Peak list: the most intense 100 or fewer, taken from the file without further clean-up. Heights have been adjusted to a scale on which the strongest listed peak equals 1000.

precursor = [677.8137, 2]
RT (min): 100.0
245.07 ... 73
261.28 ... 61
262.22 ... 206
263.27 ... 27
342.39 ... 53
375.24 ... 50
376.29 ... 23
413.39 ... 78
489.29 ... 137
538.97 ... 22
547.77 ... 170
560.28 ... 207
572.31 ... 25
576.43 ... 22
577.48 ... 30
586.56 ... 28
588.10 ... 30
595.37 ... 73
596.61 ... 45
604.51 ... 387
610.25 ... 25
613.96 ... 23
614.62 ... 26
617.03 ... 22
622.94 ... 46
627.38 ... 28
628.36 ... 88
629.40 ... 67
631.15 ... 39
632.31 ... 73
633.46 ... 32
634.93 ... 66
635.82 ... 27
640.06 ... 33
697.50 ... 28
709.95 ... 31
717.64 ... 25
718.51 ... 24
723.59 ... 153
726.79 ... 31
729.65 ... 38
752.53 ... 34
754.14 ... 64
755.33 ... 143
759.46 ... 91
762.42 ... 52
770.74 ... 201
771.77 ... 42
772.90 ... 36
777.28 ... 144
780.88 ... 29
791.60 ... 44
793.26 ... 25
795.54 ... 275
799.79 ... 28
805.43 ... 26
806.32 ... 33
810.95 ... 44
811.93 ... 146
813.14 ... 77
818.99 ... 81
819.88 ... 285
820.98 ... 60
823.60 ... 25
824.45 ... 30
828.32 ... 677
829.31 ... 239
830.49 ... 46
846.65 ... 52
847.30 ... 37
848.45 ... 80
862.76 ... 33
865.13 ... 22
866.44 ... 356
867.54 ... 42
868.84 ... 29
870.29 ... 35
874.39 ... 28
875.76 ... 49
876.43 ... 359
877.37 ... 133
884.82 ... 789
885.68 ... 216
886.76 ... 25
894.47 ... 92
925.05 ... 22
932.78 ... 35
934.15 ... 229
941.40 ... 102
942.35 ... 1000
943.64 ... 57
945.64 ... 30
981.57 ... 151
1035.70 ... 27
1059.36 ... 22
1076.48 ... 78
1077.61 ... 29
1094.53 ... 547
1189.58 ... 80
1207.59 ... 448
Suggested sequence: MSTPNTYADLIE
Reliability: very high, 99%
PTMs: none | Theoretical neutral mass: 1353.6122 Da | Error: +0.5 ppm | Share of listed intensity explained: 24% | Backbone bonds with an ion: 7 of 11 | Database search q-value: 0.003 | Neutral mass: 1353.613 Da | Order taken from the database: M1-N5
Fragment assignments: 261.28 y2, 489.29 y4, 560.28 y5, 723.59 y6, 824.45 y7, 632.31 b6, 866.44 b8, 981.57 b9, 1094.53 b10, 1207.59 b11, 777.28 b7-H2O, 848.45 b8-H2O, 1076.48 b10-H2O, 1189.58 b11-H2O, 633.46 b6 M+1, 867.54 b8 M+1

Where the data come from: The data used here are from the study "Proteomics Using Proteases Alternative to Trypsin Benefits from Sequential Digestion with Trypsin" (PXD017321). The sample was obtained from Schizosaccharomyces pombe OY26. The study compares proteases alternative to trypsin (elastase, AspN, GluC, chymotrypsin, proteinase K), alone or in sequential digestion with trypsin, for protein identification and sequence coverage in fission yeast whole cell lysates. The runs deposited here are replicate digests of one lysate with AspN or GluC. Conditions of this sample: strain: oy26; material: whole cell lysate; extract: in-gel digest with GluC. The protease here was Glu-C. Recorded with CID fragmentation (instrument: LTQ Orbitrap Elite). Expect fragment mass errors of up to 0.5 m/z.